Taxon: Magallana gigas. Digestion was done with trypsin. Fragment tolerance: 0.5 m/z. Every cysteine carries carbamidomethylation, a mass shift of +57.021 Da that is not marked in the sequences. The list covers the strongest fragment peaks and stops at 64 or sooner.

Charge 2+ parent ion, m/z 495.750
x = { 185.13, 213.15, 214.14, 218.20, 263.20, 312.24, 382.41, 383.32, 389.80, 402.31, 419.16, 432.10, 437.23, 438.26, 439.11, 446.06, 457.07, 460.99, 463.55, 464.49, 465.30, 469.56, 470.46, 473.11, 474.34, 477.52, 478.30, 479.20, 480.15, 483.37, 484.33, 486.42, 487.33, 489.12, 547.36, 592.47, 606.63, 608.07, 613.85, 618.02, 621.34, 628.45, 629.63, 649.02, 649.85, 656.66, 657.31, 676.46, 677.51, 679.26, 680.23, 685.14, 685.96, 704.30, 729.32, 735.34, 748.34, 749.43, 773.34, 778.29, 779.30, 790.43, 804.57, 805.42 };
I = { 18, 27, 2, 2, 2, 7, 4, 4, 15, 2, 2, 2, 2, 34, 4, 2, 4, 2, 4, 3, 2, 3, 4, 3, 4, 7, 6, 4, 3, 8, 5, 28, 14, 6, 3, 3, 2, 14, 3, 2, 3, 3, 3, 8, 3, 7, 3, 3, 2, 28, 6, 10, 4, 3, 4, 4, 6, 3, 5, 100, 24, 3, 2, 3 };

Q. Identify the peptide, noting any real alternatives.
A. LVVACDDAK
Confidence in the match: high, 99%
Alternative assignments: none

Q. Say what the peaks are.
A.
mz,ion
218.20,y2 +AK
608.07,y5 +CDD
679.26,y6 +A
778.29,y7 +V
389.80,y7^2+
213.15,b2 +LV
312.24,b3 +V
773.34,b7
185.13,a2
680.23,y6 iso1
779.30,y7 iso1

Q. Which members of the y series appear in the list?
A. y2, y5, y6 and y7.

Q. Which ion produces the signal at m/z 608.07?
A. The annotation at m/z 608.07 is y5, which stands for the last 5 residues (CDDAK), charge 1+.